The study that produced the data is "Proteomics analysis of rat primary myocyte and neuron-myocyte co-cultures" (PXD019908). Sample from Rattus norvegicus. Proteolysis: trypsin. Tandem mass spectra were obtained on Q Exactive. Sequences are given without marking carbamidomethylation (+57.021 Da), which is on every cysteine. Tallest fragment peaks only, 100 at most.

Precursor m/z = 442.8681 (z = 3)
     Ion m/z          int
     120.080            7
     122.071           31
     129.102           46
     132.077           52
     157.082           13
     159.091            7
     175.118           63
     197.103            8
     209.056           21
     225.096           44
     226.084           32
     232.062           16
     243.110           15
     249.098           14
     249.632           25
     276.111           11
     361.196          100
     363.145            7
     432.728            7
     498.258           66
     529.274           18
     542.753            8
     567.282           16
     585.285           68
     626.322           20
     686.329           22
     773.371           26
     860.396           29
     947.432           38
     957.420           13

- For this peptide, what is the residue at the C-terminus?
  Arginine, R.

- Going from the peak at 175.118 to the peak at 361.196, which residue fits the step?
  A gap of 186.078 fits tryptophan (W), residue mass 186.079.

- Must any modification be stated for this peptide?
  Modifications to report: none.

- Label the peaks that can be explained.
  y1 +R = 175.118, y2 +W = 361.196, y3 +H = 498.258, y3²⁺ = 249.632, y4 +S = 585.285, y5 +T = 686.329, y6 +S = 773.371, y7 +S = 860.396, y8 +S = 947.432, y9²⁺ +H = 542.753, b2 +NQ = 243.110, y4-H2O = 567.282, b2-H2O = 225.096, b2-NH3 = 226.084, b3-NH3 = 363.145, Imm-W = 159.091

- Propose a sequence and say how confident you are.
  {"NQHSSSTSHWR": "99%"}

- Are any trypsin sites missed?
  None were missed.

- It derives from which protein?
  Endoplasmic reticulum aminopeptidase 1 (Erap1, Q9JJ22), residues 490 to 500.